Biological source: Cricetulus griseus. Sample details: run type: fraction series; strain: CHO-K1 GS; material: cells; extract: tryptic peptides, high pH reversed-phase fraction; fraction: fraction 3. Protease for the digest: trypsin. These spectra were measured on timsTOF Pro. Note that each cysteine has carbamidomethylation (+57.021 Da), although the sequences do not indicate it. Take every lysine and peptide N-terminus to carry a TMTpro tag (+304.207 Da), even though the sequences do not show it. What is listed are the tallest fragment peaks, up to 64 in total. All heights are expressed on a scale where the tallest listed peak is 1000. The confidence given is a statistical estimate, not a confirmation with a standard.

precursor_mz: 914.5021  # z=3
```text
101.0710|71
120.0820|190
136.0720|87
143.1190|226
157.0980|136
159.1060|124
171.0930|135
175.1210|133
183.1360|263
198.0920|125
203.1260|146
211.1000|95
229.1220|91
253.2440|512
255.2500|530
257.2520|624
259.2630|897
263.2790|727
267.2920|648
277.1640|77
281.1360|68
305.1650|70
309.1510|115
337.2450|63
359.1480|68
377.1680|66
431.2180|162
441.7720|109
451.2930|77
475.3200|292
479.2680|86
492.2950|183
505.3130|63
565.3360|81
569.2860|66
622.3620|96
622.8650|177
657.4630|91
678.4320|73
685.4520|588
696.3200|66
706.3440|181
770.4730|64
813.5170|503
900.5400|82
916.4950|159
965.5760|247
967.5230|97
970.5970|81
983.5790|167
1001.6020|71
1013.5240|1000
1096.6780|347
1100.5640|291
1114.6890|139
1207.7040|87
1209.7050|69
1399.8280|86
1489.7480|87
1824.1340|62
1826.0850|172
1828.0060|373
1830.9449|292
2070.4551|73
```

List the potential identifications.
IGPLQSTLEVGLESPPLSVSEER - 0.99

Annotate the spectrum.
175.1210 (y1+) | 706.3440 (y6+) | 916.4950 (y8+) | 1013.5240 (y9+) | 1100.5640 (y10+) | 475.3200 (b2+) | 685.4520 (b4+) | 813.5170 (b5+) | 900.5400 (b6+) | 1001.6020 (b7+) | 1114.6890 (b8+) | 1399.8280 (b11+) | 983.5790 (b7-H2O+) | 1096.6780 (b8-H2O+) | 657.4630 (a4+) | 431.2180 (internal STLE) | 101.0710 (Imm-Q)

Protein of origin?
Ubiquitin-protein ligase E3C (Ube3c, A0A8C2LZX2), residues 659 to 681 (shared; other genes: 2).

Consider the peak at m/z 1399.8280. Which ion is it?
The identity of the m/z 1399.8280 peak is b11+: the first 11 residues (IGPLQSTLEVG), charge 1+.